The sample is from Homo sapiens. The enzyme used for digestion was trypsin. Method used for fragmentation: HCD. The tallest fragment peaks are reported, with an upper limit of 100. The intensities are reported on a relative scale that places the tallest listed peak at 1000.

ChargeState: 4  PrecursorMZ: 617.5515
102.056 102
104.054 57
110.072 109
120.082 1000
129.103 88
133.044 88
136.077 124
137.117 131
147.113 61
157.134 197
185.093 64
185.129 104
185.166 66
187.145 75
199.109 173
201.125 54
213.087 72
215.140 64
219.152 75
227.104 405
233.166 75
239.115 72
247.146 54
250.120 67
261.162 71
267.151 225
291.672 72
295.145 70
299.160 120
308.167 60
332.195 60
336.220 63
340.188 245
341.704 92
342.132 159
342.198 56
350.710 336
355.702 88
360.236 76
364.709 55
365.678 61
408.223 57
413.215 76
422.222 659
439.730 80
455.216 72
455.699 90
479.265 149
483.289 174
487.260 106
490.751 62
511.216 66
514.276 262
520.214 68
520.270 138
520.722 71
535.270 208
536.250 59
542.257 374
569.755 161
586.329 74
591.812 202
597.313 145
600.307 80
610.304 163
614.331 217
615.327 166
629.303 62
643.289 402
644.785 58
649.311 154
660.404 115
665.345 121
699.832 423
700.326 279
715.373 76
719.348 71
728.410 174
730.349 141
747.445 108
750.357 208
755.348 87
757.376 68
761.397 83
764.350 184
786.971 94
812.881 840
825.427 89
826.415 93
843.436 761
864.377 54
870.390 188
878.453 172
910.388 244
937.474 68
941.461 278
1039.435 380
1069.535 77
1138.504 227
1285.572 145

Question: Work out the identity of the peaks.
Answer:
- Imm-E, 102.056
- Imm-F, 120.082
- y_1-H2O, 129.103
- Imm-C(cam), 133.044
- y_1, 147.113
- int DP-CO, 185.093
- int TL-CO, 187.145
- int PE-CO, 199.109
- int DP, 213.087
- int TL, 215.140
- int FV-CO, 219.152
- int PE, 227.104
- int LF-CO, 233.166
- int FV, 247.146
- int LF, 261.162
- b_5-H2O^2, 299.160
- b_5^2, 308.167
- int PEL, 340.188
- int DPE, 342.132
- b_6-H2O^2, 355.702
- y_3, 360.236
- b_6^2, 364.709
- b_7-H2O^2, 413.215
- b_7^2, 422.222
- int LDPE, 455.216
- y_7^2, 455.699
- int PELF, 487.260
- y_8-H2O^2, 511.216
- b_4, 514.276
- y_4, 520.270
- b_9^2, 535.270
- y_13^3, 542.257
- y_9^2, 569.755
- int PELFV, 586.329
- b_10^2, 591.812
- b_5-H2O, 597.313
- b_5, 615.327
- y_10^2, 643.289
- y_5, 649.311
- b_11^2, 665.345
- y_11^2, 699.832
- int PELFVE, 715.373
- b_6, 728.410
- y_6, 750.357
- y_12-H2O^2, 755.348
- y_12^2, 764.350
- y_13^2, 812.881
- b_7-H2O, 825.427
- b_7-NH3, 826.415
- b_7, 843.436
- y_14^2, 870.390
- y_7, 910.388
- y_8, 1039.435
- b_9, 1069.535
- y_9, 1138.504
- y_10, 1285.572

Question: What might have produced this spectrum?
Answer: RKNDTLDPELFVEC[Carbamidomethyl]TEC[Carbamidomethyl]GRK - 99%

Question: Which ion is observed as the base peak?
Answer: The peak at m/z 120.082 is the ion Imm-F, which here means the immonium ion of phenylalanine.

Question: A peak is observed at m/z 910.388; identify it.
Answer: Ion: y_7. m/z: 910.388. Corresponds to the last 7 residues (CTECGRK), charge 1+.

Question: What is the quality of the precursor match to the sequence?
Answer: The calculated m/z is 617.5481, so the error is +5.6 ppm.